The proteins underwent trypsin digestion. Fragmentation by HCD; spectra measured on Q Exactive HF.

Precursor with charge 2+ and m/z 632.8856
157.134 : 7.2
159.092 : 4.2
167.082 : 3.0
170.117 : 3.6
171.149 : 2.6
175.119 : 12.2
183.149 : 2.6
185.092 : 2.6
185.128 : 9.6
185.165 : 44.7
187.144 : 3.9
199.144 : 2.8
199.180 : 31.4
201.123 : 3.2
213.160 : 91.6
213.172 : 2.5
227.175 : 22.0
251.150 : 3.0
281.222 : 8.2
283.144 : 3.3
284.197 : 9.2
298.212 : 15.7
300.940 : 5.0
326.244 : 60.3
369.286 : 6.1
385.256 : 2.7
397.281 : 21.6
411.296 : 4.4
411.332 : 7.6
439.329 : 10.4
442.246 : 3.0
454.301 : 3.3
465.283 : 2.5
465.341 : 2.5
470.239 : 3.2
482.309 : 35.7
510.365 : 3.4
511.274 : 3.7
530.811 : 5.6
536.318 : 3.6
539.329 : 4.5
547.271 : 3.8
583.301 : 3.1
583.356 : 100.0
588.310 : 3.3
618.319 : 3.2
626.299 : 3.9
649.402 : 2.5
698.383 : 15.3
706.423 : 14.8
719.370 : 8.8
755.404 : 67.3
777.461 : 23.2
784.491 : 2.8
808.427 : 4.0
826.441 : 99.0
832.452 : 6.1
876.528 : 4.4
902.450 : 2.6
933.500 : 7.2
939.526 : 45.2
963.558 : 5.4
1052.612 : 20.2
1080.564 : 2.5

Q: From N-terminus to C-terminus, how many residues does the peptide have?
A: 12 amino acid residues.

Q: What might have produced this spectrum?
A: LVIIAGN(+0.98)TPPLR
Confidence: 99%

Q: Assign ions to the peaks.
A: 175.119 -> y1 +R; 385.256 -> y3 +PL; 482.309 -> y4 +P; 583.356 -> y5 +T; 698.383 -> y6 +N(+0.98); 755.404 -> y7 +G; 826.441 -> y8 +A; 939.526 -> y9 +I; 1052.612 -> y10 +I; 213.160 -> b2 +LV; 326.244 -> b3 +I; 439.329 -> b4 +I; 510.365 -> b5 +A; 465.283 -> y4-17; 808.427 -> y8-18; 185.165 -> a2; 411.332 -> a4; 157.134 -> int(IA-28); 185.128 -> int(IA); 199.180 -> int(II-28); 227.175 -> int(II); 298.212 -> int(IIA); 397.281 -> int(VIIA)

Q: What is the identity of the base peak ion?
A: The identity of the m/z 583.356 peak is y5: the last 5 residues (TPPLR), charge 1+.

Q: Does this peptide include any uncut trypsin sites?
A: No missed sites.